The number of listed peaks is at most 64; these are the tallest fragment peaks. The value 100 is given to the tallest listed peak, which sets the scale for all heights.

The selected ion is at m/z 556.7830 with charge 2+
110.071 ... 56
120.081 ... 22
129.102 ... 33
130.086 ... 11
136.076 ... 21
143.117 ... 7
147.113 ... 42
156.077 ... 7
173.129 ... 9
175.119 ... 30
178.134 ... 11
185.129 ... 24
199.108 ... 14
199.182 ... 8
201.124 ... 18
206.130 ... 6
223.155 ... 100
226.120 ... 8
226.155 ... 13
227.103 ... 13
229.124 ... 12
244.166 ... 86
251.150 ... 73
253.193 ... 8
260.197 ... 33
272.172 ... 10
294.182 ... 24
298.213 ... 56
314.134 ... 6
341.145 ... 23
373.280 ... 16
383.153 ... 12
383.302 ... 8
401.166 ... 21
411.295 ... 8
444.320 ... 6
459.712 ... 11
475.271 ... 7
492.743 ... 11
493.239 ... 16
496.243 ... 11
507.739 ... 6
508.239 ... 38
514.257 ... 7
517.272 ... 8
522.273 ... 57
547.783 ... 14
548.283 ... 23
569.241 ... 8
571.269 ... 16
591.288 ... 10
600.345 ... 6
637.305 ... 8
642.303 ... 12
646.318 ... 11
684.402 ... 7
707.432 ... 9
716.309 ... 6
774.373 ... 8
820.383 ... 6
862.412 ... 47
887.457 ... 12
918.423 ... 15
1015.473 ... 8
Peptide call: HLPQDPMFK (prob. 0.99)
PTMs: none | Chemical formula: C51H77N13O13S | Calculated mass: 1111.5485 Da | Error: +2.7 ppm | Intensity explained: 42% | Protein: Citrate synthase, mitochondrial (CS, Q29RK1) | Measured neutral mass: 1111.551 Da
Identified fragments: H immonium (110.071), F immonium (120.081), y1-H2O (129.102), y1-NH3 (130.086), y1 (147.113), a2 (223.155), b2 (251.150), y2 (294.182), int PQD (341.145), y4 (522.273), int PQDPM (569.241), b5 (591.288), y5 (637.305), int PQDPMF (716.309), y7 (862.412)

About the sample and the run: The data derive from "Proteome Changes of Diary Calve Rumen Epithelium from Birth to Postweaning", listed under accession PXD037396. The sample was prepared from Bos taurus. Sample details: strain: Holstein; material: rumen epithelium. The protease here was trypsin. Acquisition details: instrument Q Exactive HF, fragmentation HCD.